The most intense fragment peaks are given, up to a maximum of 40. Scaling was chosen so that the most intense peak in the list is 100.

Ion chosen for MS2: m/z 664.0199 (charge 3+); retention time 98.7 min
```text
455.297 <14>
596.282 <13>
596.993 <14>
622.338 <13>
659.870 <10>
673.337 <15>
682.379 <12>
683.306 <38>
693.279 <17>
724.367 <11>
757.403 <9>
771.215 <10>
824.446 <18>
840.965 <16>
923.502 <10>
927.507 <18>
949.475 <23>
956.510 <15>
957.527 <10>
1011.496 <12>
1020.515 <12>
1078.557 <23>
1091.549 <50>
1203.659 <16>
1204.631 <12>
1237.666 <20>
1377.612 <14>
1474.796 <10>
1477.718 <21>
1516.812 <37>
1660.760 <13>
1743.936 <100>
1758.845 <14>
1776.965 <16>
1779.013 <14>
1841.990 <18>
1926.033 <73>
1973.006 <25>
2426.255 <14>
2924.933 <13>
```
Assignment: M[Oxidation]VGGIAQIIAAQEEM[Oxidation]LRK, 0.90
Molecular formula: C84H148N24O27S2; Monoisotopic mass: 1989.0387 Da; Precursor error: -0.4 ppm; Explained intensity: 34%; Bond coverage: 7 of 17; From protein: Talin-1 (TLN1, Q9Y490); Observed mass: 1989.038 Da; Residues whose order the peaks leave open: M1-V2, G3-I5, A6-Q7, Q12-K18
Ions assigned:
673.337 b7
949.475 y7
956.510 y8-64
1020.515 y8
1091.549 y9
1204.631 y10
1516.812 y13
1743.936 y16
1779.013 y17-64

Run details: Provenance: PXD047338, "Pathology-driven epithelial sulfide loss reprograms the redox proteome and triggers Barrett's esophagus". The biological material was derived from Homo sapiens. Sample details: material: esophageal biopsy. Proteins were subjected to digestion with trypsin. Run on timsTOF Pro 2.